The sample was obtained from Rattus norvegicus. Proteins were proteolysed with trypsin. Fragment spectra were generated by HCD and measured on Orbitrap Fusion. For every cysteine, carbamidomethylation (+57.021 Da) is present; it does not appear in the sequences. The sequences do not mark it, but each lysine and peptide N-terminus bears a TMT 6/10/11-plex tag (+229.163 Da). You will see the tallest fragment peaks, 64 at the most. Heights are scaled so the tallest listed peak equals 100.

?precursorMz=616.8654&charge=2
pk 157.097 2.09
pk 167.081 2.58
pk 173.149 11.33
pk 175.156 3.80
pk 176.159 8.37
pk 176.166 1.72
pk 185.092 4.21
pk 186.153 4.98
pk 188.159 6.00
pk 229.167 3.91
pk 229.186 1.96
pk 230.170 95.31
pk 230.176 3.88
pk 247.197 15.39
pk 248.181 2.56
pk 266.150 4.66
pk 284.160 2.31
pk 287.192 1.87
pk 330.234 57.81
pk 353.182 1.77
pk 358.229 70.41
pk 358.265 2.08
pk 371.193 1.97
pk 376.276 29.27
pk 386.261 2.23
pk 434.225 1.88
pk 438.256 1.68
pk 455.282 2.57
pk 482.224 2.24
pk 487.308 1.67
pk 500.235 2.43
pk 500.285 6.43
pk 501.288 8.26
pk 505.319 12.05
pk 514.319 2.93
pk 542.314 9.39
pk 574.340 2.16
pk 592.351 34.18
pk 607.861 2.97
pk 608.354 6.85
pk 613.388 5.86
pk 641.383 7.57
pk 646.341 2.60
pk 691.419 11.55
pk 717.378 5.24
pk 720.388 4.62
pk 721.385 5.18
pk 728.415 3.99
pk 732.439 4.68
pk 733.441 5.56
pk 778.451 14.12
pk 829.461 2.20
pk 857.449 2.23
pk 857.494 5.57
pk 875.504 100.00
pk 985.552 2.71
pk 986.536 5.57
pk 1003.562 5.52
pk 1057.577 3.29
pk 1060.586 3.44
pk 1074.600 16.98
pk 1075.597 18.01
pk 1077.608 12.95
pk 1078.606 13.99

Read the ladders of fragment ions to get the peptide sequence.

The precursor appears at m/z 616.8654 with charge 2+; its neutral mass is 1231.716 Da.

y ladder (C-terminus first), start = water + proton (19.018):
y1 376.276: +357.258 = K(+229.16)
y2 505.319: +129.043 = E
y3 592.351: +87.032 = S
y4 691.419: +99.068 = V
y5 778.451: +87.032 = S
y6 875.504: +97.053 = P
Last y ion to MH+: 357.22 = Q with the terminal +229.16

b-ion series, N-terminus onward, starting at 1.007 (a proton):
b1 358.229: +357.222 = Q with the terminal +229.16
b2 455.282: +97.053 = P
b3 542.314: +87.032 = S
b4 641.383: +99.069 = V
b5 728.415: +87.032 = S
b6 857.449: +129.034 = E
Interval from the last b ion to the full peptide (MH+ less H2O): 357.26 = K(+229.16)

Matched to QPSVSEK, 1231.718 Da calc.

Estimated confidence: 99%
Peak annotations:
376.276 y1
505.319 y2
592.351 y3
691.419 y4
778.451 y5
875.504 y6
438.256 y6^2
358.229 b1
455.282 b2
542.314 b3
641.383 b4
728.415 b5
857.449 b6
358.265 y1-H2O
487.308 y2-H2O
574.340 y3-H2O
857.494 y6-H2O
330.234 a1
514.319 a3
613.388 a4
829.461 a6
607.861 p-H2O^2
608.354 p-NH3^2
157.097 int PS-CO
167.081 int PS-H2O
185.092 int PS
266.150 int PSV-H2O
284.160 int PSV
371.193 int PSVS
500.235 int PSVSE
230.170 intact tag